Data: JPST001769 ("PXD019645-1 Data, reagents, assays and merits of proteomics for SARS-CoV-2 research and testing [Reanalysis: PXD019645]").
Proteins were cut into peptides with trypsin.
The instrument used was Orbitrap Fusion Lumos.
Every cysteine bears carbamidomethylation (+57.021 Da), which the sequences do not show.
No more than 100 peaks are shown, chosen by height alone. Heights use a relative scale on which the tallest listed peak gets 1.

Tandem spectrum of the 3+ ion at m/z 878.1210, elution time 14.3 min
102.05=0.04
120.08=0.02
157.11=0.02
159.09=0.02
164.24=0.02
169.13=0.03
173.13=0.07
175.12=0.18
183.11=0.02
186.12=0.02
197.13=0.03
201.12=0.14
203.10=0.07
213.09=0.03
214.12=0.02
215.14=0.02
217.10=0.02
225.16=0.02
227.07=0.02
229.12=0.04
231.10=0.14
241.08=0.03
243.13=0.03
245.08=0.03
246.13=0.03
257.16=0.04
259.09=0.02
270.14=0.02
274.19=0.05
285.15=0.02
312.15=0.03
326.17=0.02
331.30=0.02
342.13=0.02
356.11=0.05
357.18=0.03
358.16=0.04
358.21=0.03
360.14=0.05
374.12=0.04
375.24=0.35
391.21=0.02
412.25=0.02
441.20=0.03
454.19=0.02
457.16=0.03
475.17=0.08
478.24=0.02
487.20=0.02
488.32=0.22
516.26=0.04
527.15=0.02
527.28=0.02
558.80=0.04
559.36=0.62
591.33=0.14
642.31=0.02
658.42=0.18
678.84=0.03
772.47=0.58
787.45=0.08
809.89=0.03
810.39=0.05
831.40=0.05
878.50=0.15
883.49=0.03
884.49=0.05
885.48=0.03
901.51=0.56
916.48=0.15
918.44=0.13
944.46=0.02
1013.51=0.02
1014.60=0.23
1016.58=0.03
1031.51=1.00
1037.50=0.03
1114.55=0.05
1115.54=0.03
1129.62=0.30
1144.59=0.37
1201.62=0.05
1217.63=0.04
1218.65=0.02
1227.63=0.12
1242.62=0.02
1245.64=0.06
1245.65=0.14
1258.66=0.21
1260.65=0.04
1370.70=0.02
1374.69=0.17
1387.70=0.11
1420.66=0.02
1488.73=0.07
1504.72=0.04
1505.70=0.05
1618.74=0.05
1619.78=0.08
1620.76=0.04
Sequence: ISSFRPVEDITEEDLENVAITVR (confidence 0.99)
Elemental formula: C114H186N30O41
Bonds covered: 18 of 22
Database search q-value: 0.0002
Peak identities: 1031.51 b9, 559.36 y5, 772.47 y7, 901.51 y8, 1144.59 b10, 375.24 y3, 1129.62 y10, 1014.60 y9, 488.32 y4, 1258.66 y11, 175.12 y1, 658.42 y6, 1374.69 b12, 916.48 b8, 201.12 b2, 231.10 int(TE), 591.33 b5, 1245.65 b11, 1227.63 b11-H2O, 1387.70 y12, 475.17 int(TEED), 787.45 b7, 1488.73 y13, 203.10 int(TE-CO), 173.13 a2, 1618.74 b14, 274.19 y2, 360.14 int(TEE), 884.49 y8-NH3, 356.11 int(EED-H2O), 810.39 b14^2+i, 516.26 b9^2, 257.16 y2-NH3, 374.12 int(EED), 102.05 imm. E, 358.16 int(EDI), 229.12 int(VE), 245.08 int(ED), 197.13 int(PV), 357.18 int(LEN), 358.21 y3-NH3, 169.13 int(PV-CO), 441.20 int(PVED), 883.49 y8-H2O, 213.09 int(TE-H2O), 809.89 b14^2, 243.13 int(LE), 241.08 int(EE-H2O), 678.84 b12-H2O^2, 1037.50 b18^2, 227.07 int(ED-H2O), 270.14 b3-H2O, 326.17 int(PVE), 259.09 int(EE), 214.12 int(NV), 215.14 int(IT), 186.12 int(NV-CO), 1013.51 b9-H2O, 478.24 int(SSFR), 120.08 imm. F, 157.11 y1-H2O, 183.11 b2-H2O, 391.21 int(SFR), 487.20 int(EEDL)